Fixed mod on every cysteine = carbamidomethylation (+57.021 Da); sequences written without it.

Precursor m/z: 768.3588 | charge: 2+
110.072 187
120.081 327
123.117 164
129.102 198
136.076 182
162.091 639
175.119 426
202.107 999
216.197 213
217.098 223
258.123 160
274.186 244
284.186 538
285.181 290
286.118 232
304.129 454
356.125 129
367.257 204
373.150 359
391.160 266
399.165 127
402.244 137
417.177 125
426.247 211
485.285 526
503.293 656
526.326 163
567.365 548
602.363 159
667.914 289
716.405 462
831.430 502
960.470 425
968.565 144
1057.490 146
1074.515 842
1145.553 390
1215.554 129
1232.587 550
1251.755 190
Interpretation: [Acetyl]-FNSANEDNVTQVR [85%]
PTMs: acetylation on the N-terminus | Molecular formula: C63H98N20O25 | Monoisotopic mass: 1534.7012 Da | Precursor mass error: +1.2 ppm | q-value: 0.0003 | From protein: Catalase (Cat, P24270) | Stretches of unproven order: F1-N2
Fragment annotation:
120.081 → immonium F
162.091 → a1
175.119 → y1
274.186 → y2
286.118 → b2-H2O
304.129 → b2
373.150 → b3-H2O
391.160 → b3
402.244 → y3
485.285 → y4-H2O
503.293 → y4
602.363 → y5
716.405 → y6
831.430 → y7
960.470 → y8
1057.490 → y9-NH3
1074.515 → y9
1145.553 → y10
1215.554 → y11-NH3
1232.587 → y11

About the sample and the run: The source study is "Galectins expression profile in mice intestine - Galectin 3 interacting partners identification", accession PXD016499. The sample was obtained from Mus musculus. Experimental condition: strain: C57BL/6; material: jejunum enterocytes. Cleaved with trypsin. Fragmentation method: HCD.